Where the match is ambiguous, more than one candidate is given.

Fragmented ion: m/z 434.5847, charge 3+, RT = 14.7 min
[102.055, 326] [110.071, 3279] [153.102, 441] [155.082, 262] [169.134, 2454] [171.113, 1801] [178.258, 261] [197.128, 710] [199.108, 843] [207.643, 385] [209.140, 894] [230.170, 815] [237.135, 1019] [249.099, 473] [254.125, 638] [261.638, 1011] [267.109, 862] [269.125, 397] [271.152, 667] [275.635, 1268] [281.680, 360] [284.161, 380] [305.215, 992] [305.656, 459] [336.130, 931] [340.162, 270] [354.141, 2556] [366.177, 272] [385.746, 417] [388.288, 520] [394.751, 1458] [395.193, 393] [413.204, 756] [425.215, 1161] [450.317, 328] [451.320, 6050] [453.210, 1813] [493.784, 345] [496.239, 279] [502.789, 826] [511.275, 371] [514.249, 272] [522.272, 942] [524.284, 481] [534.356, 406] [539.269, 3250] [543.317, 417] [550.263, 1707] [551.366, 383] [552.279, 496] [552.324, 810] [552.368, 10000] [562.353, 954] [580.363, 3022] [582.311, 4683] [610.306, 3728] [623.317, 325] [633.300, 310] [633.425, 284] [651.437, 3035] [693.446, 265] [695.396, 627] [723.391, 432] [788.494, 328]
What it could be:
1. TPVSEHVTK[+304.2071] (99%)
PTMs: a TMTpro tag on K9 | Explained intensity: 62% | Backbone bonds with an ion: 6 of 8 | Protein's organism: Mus musculus | Observed mass: 1300.732 Da | Residues whose order the peaks leave open: T1-P2, S4-E5
What each peak is:
[102.055, 326](imm E) [110.071, 3279](imm H) [153.102, 441](n/a) [155.082, 262](n/a) [169.134, 2454](int PV-CO) [171.113, 1801](a2) [178.258, 261](n/a) [197.128, 710](int PV) [199.108, 843](b2) [207.643, 385](n/a) [209.140, 894](int HV-CO) [230.170, 815](n/a) [237.135, 1019](int HV) [249.099, 473](int EH-H2O) [254.125, 638](n/a) [261.638, 1011](n/a) [267.109, 862](int EH) [269.125, 397](n/a) [271.152, 667](n/a) [275.635, 1268](n/a) [281.680, 360](n/a) [284.161, 380](int PVS) [305.215, 992](intact tag) [305.656, 459](n/a) [336.130, 931](int SEH-H2O) [340.162, 270](n/a) [354.141, 2556](int SEH) [366.177, 272](int EHV) [385.746, 417](y4-H2O++) [388.288, 520](n/a) [394.751, 1458](y4++) [395.193, 393](n/a) [413.204, 756](int PVSE) [425.215, 1161](n/a) [450.317, 328](n/a) [451.320, 6050](y1) [453.210, 1813](int VSEH) [493.784, 345](y6-H2O++) [496.239, 279](b5-H2O) [502.789, 826](y6++) [511.275, 371](n/a) [514.249, 272](b5) [522.272, 942](n/a) [524.284, 481](n/a) [534.356, 406](y2-H2O) [539.269, 3250](n/a) [543.317, 417](y7-H2O++) [550.263, 1707](int PVSEH) [551.366, 383](n/a) [552.279, 496](n/a) [552.324, 810](y7++) [552.368, 10000](y2) [562.353, 954](n/a) [580.363, 3022](n/a) [582.311, 4683](n/a) [610.306, 3728](n/a) [623.317, 325](n/a) [633.300, 310](b6-H2O) [633.425, 284](y3-H2O) [651.437, 3035](y3) [693.446, 265](n/a) [695.396, 627](n/a) [723.391, 432](n/a) [788.494, 328](y4)

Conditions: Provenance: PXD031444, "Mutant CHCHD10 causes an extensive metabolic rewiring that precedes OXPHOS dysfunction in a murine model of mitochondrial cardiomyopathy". The specimen is from Mus musculus. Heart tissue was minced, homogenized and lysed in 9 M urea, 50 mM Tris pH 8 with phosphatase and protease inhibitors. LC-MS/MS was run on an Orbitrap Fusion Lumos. The sample: material: heart. Peptides were generated by digestion with trypsin. The spectra come from Orbitrap Fusion Lumos, and fragmentation was by HCD.